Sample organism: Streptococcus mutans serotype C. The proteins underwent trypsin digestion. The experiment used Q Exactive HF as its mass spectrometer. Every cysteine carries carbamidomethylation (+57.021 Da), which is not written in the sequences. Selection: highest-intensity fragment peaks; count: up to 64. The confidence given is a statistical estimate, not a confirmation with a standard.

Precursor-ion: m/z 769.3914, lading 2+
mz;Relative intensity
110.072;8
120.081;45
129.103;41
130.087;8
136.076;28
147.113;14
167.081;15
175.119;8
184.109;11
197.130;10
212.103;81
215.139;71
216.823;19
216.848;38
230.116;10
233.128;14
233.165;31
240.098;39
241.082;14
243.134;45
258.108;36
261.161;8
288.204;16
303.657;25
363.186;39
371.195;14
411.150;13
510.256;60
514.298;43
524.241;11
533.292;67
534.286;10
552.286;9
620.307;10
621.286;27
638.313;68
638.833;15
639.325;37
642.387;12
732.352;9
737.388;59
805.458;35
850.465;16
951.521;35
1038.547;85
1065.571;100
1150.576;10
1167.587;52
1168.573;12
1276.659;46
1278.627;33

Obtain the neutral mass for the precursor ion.
Take the m/z, subtract 1.00728, multiply what remains by 2, and you get 1536.768 Da.

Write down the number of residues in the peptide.
Peptide length = 13 residues.

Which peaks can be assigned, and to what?
120.081 imm(F), 129.103 y1-H2O, 130.087 y1-NH3, 147.113 y1, 215.139 a2, 230.116 internal EQ-CO, 240.098 internal EQ-H2O, 243.134 b2, 258.108 internal EQ, 363.186 y3, 371.195 b3, 510.256 y4, 620.307 y5-H2O, 621.286 y5-NH3, 638.313 y5, 639.325 y11-H2O^2+, 737.388 y6, 850.465 y7, 951.521 y8, 1038.547 y9, 1150.576 y10-NH3, 1167.587 y10, 1278.627 y11-NH3

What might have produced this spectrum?
LEQESTLVQFSEK, probability 99%

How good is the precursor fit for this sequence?
Against the calculated m/z of 769.3909, the error is +0.7 ppm.